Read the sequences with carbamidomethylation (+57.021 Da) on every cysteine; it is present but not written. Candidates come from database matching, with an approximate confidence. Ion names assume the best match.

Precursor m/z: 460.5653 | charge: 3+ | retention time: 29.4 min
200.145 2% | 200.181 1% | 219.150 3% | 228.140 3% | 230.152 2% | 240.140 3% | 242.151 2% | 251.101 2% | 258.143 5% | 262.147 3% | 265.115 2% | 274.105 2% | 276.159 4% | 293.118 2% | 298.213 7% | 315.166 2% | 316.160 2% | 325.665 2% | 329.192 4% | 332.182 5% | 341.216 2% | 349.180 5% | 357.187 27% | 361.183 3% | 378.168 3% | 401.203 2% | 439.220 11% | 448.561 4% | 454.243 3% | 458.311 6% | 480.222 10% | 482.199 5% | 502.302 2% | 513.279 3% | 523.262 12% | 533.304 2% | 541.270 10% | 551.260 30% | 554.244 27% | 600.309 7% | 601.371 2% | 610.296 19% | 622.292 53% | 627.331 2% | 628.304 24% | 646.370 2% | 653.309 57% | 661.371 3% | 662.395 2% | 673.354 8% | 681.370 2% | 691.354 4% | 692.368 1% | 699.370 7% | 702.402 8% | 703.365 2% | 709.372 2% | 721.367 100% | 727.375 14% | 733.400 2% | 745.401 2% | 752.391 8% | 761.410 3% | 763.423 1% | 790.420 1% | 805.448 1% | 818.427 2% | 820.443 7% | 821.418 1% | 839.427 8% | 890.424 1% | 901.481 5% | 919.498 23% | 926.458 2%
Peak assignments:
m/z 258.143: y(2)-H2O
m/z 276.159: y(2)
m/z 329.192: a(3)
m/z 357.187: b(3)
m/z 378.168: internal VDY
m/z 401.203: internal SVVD
m/z 439.220: y(3)
m/z 454.243: b(4)
m/z 513.279: a(5)
m/z 523.262: b(5)-H2O
m/z 541.270: b(5)
m/z 554.244: y(4)
m/z 600.309: a(6)
m/z 610.296: b(6)-H2O
m/z 628.304: b(6)
m/z 653.309: y(5)
m/z 709.372: b(7)-H2O
m/z 727.375: b(7)
m/z 752.391: y(6)
m/z 821.418: y(7)-H2O
m/z 839.427: y(7)
m/z 926.458: y(8)
Proposed sequence: RAEPSSVVDYEK (0.99)
Modified residues: none | Molecular formula: C59H94N16O22 | Calculated mass: 1378.6729 Da | Matched intensity: 42% | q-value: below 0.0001 | Order taken from the database: R1-E3, E11-K12
Likely also present: VVVAAMSSR (2+), giving b(3) 298.213, y(4) 480.222, y(5) 551.260, y(7) 721.367

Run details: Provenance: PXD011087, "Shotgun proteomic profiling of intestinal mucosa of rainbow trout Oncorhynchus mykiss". Material from Oncorhynchus mykiss was analysed. Sample conditions: material: posterior intestinal mucosa; treatment: mock exposure (sterile tryptic soya broth); time: 3 days post exposure; extract: FASP tryptic digest. Digestion of the proteins employed trypsin. Analysis was carried out on TripleTOF 5600.